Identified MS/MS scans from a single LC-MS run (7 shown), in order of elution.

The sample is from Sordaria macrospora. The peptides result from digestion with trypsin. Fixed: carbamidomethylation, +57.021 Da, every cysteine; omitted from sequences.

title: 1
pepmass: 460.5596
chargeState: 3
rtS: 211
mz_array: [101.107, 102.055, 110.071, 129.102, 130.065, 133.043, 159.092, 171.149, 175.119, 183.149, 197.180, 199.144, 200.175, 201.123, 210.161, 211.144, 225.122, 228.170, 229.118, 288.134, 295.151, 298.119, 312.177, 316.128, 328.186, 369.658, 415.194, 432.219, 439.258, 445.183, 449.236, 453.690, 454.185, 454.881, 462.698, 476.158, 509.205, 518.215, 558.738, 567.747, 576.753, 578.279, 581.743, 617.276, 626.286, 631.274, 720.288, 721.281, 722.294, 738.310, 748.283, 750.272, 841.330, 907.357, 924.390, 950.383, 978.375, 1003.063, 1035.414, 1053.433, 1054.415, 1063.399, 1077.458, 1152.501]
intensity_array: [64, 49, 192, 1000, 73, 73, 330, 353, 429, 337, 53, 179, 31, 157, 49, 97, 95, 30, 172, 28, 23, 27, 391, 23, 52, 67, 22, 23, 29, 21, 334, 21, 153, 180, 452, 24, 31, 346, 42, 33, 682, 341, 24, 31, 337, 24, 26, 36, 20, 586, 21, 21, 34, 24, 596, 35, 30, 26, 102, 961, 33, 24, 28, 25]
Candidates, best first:
1) KVVEWCEHHR (prob. 99%)
Calculated monoisotopic mass: 1378.6564 Da | Error: +0.4 ppm
Fragment matches: [(101.107, "a1"), (102.055, "immonium E"), (110.071, "immonium H"), (133.043, "immonium C(cam)"), (159.092, "immonium W"), (171.149, "int VV-CO"), (175.119, "y1"), (199.144, "int VV"), (200.175, "a2"), (201.123, "int VE-CO"), (210.161, "b2-H2O"), (211.144, "b2-NH3"), (225.122, "y3²⁺"), (228.170, "b2"), (229.118, "int VE"), (288.134, "int EW-CO"), (295.151, "y2-NH3"), (298.119, "int EW-H2O"), (312.177, "y2"), (316.128, "int EW"), (328.186, "int VVE"), (369.658, "y5²⁺"), (415.194, "int VEW"), (439.258, "b4-NH3"), (449.236, "y3"), (453.690, "y6-H2O²⁺"), (454.185, "y6-NH3²⁺"), (454.881, "prec-NH3³⁺"), (462.698, "y6²⁺"), (476.158, "int EWC"), (518.215, "y7-H2O²⁺"), (567.747, "y8-H2O²⁺"), (576.753, "y8²⁺"), (578.279, "y4"), (626.286, "y9²⁺"), (721.281, "y5-NH3"), (738.310, "y5"), (907.357, "y6-NH3"), (924.390, "y6"), (1035.414, "y7-H2O"), (1053.433, "y7"), (1152.501, "y8")]

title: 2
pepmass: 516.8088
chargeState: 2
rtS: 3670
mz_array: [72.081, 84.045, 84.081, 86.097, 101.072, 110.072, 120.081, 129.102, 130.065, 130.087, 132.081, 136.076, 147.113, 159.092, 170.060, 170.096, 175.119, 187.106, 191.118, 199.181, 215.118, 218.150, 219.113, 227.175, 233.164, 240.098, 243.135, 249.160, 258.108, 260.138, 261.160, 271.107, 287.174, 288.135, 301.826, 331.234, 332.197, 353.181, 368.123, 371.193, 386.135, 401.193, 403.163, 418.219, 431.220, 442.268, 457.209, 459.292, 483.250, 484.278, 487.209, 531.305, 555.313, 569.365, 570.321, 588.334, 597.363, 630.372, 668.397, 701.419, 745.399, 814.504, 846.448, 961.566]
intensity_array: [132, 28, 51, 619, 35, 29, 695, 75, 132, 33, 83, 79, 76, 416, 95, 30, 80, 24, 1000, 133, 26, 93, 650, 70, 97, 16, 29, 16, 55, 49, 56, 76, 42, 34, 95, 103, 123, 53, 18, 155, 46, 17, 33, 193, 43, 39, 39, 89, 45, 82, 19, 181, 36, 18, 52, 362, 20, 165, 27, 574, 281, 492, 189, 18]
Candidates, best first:
1) AFLLEQLAK (prob. 99%)
Calculated monoisotopic mass: 1031.6015 Da | Error: +1.5 ppm
Fragment matches: [(84.045, "immonium E-H2O"), (84.081, "immonium K-NH3"), (86.097, "immonium L/I"), (101.072, "immonium Q"), (120.081, "immonium F"), (129.102, "y1-H2O"), (130.087, "y1-NH3"), (147.113, "y1"), (191.118, "a2"), (199.181, "int LL-CO"), (218.150, "y2"), (219.113, "b2"), (227.175, "int LL"), (233.164, "int FL-CO"), (240.098, "int EQ-H2O"), (243.135, "int LE"), (258.108, "int EQ"), (261.160, "int FL"), (331.234, "y3"), (332.197, "b3"), (353.181, "int LEQ-H2O"), (371.193, "int LEQ"), (442.268, "y4-NH3"), (459.292, "y4"), (484.278, "int LLEQ"), (570.321, "y5-H2O"), (588.334, "y5"), (701.419, "y6"), (814.504, "y7"), (961.566, "y8")]
Another precursor seems to contribute: WTDVLGWR (2+), giving y1 175.119, b2 288.135, b3 403.163, y3 418.219, y4 531.305, y5 630.372, y6 745.399, y7 846.448

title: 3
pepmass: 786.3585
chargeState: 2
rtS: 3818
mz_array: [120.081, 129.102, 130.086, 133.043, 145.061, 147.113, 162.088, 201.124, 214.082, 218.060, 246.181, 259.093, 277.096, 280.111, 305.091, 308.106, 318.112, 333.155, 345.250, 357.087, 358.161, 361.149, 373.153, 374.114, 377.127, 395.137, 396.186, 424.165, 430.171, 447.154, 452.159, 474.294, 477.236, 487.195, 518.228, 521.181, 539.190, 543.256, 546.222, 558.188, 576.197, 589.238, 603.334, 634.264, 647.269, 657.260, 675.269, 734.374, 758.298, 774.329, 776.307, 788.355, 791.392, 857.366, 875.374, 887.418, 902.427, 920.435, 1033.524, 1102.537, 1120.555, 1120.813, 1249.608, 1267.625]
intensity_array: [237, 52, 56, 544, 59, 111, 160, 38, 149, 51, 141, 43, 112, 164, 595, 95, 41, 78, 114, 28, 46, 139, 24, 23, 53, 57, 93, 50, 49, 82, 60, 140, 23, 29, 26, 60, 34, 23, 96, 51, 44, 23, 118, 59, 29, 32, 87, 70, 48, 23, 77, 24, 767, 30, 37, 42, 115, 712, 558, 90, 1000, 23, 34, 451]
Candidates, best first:
1) SGCFSLEGMEEVVK (prob. 99%)
Calculated monoisotopic mass: 1570.7007 Da | Error: +1.1 ppm
Fragment matches: [(120.081, "immonium F"), (129.102, "y1-H2O"), (130.086, "y1-NH3"), (133.043, "immonium C(cam)"), (145.061, "b2"), (147.113, "y1"), (201.124, "int SL"), (218.060, "int GC"), (246.181, "y2"), (259.093, "int EE"), (277.096, "a3"), (280.111, "int CF-CO"), (305.091, "b3"), (308.106, "int CF"), (318.112, "int EGM"), (345.250, "y3"), (358.161, "int EEV"), (377.127, "int CFS-H2O"), (395.137, "int CFS"), (424.165, "a4"), (447.154, "int EGME"), (452.159, "b4"), (474.294, "y4"), (477.236, "int FSLE"), (521.181, "b5-H2O"), (539.190, "b5"), (603.334, "y5"), (634.264, "b6-H2O"), (734.374, "y6"), (791.392, "y7"), (902.427, "y8-H2O"), (920.435, "y8"), (1033.524, "y9"), (1102.537, "y10-H2O"), (1120.555, "y10"), (1249.608, "y11-H2O"), (1267.625, "y11")]

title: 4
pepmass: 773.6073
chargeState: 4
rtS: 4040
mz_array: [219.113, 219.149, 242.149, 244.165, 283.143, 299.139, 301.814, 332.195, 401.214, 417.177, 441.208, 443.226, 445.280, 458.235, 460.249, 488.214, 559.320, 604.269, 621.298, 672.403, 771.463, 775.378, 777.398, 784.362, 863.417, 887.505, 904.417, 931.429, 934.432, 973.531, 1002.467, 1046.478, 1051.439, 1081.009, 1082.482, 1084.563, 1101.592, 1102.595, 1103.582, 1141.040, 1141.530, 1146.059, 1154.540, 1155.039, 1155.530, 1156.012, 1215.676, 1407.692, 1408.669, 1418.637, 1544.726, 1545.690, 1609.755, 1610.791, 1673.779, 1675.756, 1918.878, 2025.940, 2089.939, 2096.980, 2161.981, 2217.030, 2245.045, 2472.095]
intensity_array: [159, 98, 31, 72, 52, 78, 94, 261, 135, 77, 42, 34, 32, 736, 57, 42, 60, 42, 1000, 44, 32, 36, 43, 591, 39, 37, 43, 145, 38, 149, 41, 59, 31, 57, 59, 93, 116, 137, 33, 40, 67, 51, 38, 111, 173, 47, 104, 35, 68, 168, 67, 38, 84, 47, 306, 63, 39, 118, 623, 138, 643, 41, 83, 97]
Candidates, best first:
1) VFM(+15.99)TRPDALTCVHEPFGDAFYYGPER (prob. 90%)
Calculated monoisotopic mass: 3090.4004 Da | Error: -0.1 ppm
Fragment matches: [(219.113, "int AF"), (219.149, "a2"), (401.214, "y3"), (417.177, "int PFGD"), (441.208, "y4-NH3"), (458.235, "y4"), (488.214, "int PFGDA"), (604.269, "y5-NH3"), (621.298, "y5"), (784.362, "y6"), (863.417, "b7"), (931.429, "y7"), (1002.467, "y8"), (1154.540, "b20²⁺"), (1407.692, "b12"), (1418.637, "y12"), (1544.726, "b13"), (1673.779, "b14"), (2025.940, "b18-CH4SO"), (2089.939, "b18"), (2096.980, "b19-CH4SO")]

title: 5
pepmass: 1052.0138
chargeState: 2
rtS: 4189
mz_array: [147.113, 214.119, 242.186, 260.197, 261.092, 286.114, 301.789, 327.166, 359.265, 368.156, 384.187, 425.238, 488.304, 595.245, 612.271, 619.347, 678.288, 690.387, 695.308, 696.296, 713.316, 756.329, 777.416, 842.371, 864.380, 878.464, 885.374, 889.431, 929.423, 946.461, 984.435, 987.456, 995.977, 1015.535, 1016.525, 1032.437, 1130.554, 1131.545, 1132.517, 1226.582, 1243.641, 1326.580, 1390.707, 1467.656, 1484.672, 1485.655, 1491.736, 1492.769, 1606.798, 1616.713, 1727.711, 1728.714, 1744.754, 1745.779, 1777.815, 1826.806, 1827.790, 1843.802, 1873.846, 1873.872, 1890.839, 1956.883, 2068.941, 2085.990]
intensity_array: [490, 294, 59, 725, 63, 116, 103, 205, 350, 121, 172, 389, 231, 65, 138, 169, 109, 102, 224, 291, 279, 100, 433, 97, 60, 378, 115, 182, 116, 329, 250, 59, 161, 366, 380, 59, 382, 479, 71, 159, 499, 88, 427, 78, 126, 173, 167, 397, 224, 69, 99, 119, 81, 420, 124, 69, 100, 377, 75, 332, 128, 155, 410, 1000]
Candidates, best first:
1) (+42.01)-AVNGNNTFLDHTSAMEVLK (prob. 99%)
Calculated monoisotopic mass: 2102.0103 Da | Error: +1.3 ppm
Fragment matches: [(147.113, "y1"), (214.119, "int VN"), (242.186, "y2-H2O"), (260.197, "y2"), (261.092, "int ME"), (286.114, "int NGN"), (327.166, "b3"), (359.265, "y3"), (384.187, "b4"), (488.304, "y4"), (595.245, "b6-NH3"), (612.271, "b6"), (619.347, "y5"), (690.387, "y6"), (695.308, "b7-H2O"), (696.296, "b7-NH3"), (713.316, "b7"), (777.416, "y7"), (842.371, "b8-H2O"), (864.380, "b16-NH3²⁺"), (878.464, "y8"), (1015.535, "y9"), (1130.554, "y10"), (1243.641, "y11"), (1390.707, "y12"), (1467.656, "b14-NH3"), (1484.672, "b14"), (1491.736, "y13"), (1727.711, "b16-NH3"), (1728.714, "b16-NH3 iso1"), (1744.754, "b16"), (1826.806, "b17-NH3"), (1843.802, "b17"), (1873.872, "y17-NH3"), (1956.883, "b18")]

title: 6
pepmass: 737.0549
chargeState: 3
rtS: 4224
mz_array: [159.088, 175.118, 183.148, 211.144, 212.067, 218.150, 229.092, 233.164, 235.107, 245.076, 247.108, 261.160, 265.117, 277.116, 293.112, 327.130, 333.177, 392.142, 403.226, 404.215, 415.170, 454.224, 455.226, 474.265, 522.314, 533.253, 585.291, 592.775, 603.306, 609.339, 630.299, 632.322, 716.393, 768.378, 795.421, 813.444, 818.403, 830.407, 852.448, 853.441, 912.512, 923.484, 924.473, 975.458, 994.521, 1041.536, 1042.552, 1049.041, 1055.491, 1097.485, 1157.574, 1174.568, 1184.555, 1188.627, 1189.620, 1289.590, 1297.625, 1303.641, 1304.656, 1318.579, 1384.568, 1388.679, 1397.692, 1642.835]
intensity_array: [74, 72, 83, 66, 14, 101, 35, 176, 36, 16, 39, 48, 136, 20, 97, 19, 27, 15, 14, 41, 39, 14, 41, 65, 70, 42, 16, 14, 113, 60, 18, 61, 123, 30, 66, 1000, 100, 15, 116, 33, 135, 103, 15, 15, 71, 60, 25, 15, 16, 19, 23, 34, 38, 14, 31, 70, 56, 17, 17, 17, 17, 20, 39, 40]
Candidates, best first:
1) IPNDKPLQDFEVPLEAVER (prob. 99%)
Calculated monoisotopic mass: 2208.1426 Da | Error: +0.1 ppm
Fragment matches: [(175.118, "y1"), (183.148, "a2"), (211.144, "b2"), (277.116, "int FE"), (327.130, "int PND"), (392.142, "int DFE"), (403.226, "y3"), (455.226, "int PNDK"), (474.265, "y4"), (585.291, "y5-H2O"), (603.306, "y5"), (716.393, "y6"), (795.421, "y7-H2O"), (813.444, "y7"), (912.512, "y8"), (1188.627, "y10"), (1297.625, "b11"), (1303.641, "y11"), (1304.656, "y11 iso1")]

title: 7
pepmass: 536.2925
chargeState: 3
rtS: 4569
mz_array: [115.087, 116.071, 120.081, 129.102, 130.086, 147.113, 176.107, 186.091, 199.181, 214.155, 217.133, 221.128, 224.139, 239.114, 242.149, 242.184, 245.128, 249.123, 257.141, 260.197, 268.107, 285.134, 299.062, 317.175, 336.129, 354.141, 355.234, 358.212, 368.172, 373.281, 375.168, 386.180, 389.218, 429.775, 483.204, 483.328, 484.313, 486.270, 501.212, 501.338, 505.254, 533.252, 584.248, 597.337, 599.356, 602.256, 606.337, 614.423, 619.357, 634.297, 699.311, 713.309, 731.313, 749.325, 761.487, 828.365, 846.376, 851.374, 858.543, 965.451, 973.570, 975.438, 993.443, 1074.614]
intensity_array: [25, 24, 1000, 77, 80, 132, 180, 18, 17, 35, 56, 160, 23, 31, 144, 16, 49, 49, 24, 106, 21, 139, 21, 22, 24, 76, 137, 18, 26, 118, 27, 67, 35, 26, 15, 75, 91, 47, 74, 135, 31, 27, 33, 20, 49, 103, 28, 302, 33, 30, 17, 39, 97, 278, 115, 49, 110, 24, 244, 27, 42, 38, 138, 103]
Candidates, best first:
1) FTFHTDPFIQLLK (prob. 99%)
Calculated monoisotopic mass: 1605.8555 Da | Error: +0.1 ppm
Fragment matches: [(120.081, "immonium F"), (129.102, "y1-H2O"), (130.086, "y1-NH3"), (147.113, "y1"), (214.155, "int IQ-CO"), (217.133, "int PF-CO"), (221.128, "a2"), (239.114, "int HT"), (242.149, "int IQ"), (242.184, "y2-H2O"), (245.128, "int PF"), (249.123, "b2"), (257.141, "int FH-CO"), (260.197, "y2"), (285.134, "int FH"), (336.129, "int HTD-H2O"), (354.141, "int HTD"), (355.234, "int IQL"), (358.212, "int PFI"), (368.172, "int TFH-H2O"), (373.281, "y3"), (375.168, "b6²⁺"), (386.180, "int TFH"), (389.218, "int FIQ"), (429.775, "y7²⁺"), (483.328, "y4-H2O"), (484.313, "y4-NH3"), (486.270, "int PFIQ"), (501.212, "int FHTD"), (501.338, "y4"), (505.254, "a4"), (533.252, "b4"), (597.337, "y10-H2O²⁺"), (599.356, "int PFIQL"), (606.337, "y10²⁺"), (614.423, "y5"), (634.297, "b5"), (731.313, "b6-H2O"), (749.325, "b6"), (761.487, "y6"), (828.365, "b7-H2O"), (846.376, "b7"), (858.543, "y7"), (965.451, "a8"), (973.570, "y8"), (975.438, "b8-H2O"), (993.443, "b8"), (1074.614, "y9")]